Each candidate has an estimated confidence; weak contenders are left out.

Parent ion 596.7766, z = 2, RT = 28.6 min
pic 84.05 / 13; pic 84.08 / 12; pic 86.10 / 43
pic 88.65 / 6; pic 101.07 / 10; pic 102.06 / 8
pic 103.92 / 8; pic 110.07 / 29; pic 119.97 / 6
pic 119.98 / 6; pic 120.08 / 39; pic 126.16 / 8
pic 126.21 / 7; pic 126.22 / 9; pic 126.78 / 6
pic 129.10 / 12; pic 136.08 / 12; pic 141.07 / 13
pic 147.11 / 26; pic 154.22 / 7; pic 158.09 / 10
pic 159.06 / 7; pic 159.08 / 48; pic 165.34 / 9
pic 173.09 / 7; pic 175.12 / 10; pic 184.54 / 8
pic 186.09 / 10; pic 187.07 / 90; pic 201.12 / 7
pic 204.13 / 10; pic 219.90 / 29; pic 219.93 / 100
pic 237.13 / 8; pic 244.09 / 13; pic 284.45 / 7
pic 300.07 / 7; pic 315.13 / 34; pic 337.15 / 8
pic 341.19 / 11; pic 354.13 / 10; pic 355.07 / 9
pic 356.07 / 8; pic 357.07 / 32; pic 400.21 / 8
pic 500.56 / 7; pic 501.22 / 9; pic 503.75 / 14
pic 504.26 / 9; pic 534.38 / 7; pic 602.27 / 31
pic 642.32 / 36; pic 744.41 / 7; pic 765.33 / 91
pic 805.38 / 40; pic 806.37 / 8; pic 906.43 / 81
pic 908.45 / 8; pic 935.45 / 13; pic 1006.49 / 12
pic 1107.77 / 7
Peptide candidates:
- ADAGIYTC[+57.0215]HGK 0.99
Mods: carbamidomethylation on C8
Elemental formula: C50H77N15O17S
Calculated monoisotopic mass: 1191.5343 Da
Precursor error: +3.7 ppm
Protein match: Terribly reduced optic lobes, isoform BD (trol, A0ACD4DAU3)
Position in protein: 3229-3239
Neutral mass: 1191.539 Da
Explained peaks:
pic 84.05 / 13 "unknown"; pic 84.08 / 12 "imm K-NH3"; pic 86.10 / 43 "imm L/I"
pic 88.65 / 6 "unknown"; pic 101.07 / 10 "unknown"; pic 102.06 / 8 "unknown"
pic 103.92 / 8 "unknown"; pic 110.07 / 29 "imm H"; pic 119.97 / 6 "unknown"
pic 119.98 / 6 "unknown"; pic 120.08 / 39 "unknown"; pic 126.16 / 8 "unknown"
pic 126.21 / 7 "unknown"; pic 126.22 / 9 "unknown"; pic 126.78 / 6 "unknown"
pic 129.10 / 12 "y1-H2O"; pic 136.08 / 12 "imm Y"; pic 141.07 / 13 "unknown"
pic 147.11 / 26 "y1"; pic 154.22 / 7 "unknown"; pic 158.09 / 10 "unknown"
pic 159.06 / 7 "unknown"; pic 159.08 / 48 "a2"; pic 165.34 / 9 "unknown"
pic 173.09 / 7 "unknown"; pic 175.12 / 10 "unknown"; pic 184.54 / 8 "unknown"
pic 186.09 / 10 "unknown"; pic 187.07 / 90 "b2"; pic 201.12 / 7 "unknown"
pic 204.13 / 10 "y2"; pic 219.90 / 29 "unknown"; pic 219.93 / 100 "unknown"
pic 237.13 / 8 "unknown"; pic 244.09 / 13 "internal-DAG"; pic 284.45 / 7 "unknown"
pic 300.07 / 7 "unknown"; pic 315.13 / 34 "b4"; pic 337.15 / 8 "unknown"
pic 341.19 / 11 "y3"; pic 354.13 / 10 "unknown"; pic 355.07 / 9 "unknown"
pic 356.07 / 8 "unknown"; pic 357.07 / 32 "unknown"; pic 400.21 / 8 "unknown"
pic 500.56 / 7 "unknown"; pic 501.22 / 9 "y4"; pic 503.75 / 14 "y9++"
pic 504.26 / 9 "unknown"; pic 534.38 / 7 "unknown"; pic 602.27 / 31 "y5"
pic 642.32 / 36 "unknown"; pic 744.41 / 7 "unknown"; pic 765.33 / 91 "y6"
pic 805.38 / 40 "unknown"; pic 806.37 / 8 "unknown"; pic 906.43 / 81 "unknown"
pic 908.45 / 8 "unknown"; pic 935.45 / 13 "y8"; pic 1006.49 / 12 "y9"
pic 1107.77 / 7 "unknown"

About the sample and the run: The sample was taken from Drosophila melanogaster. Experimental condition: material: flight muscle. The proteins were cleaved with trypsin. Instrument: Q Exactive HF, HCD.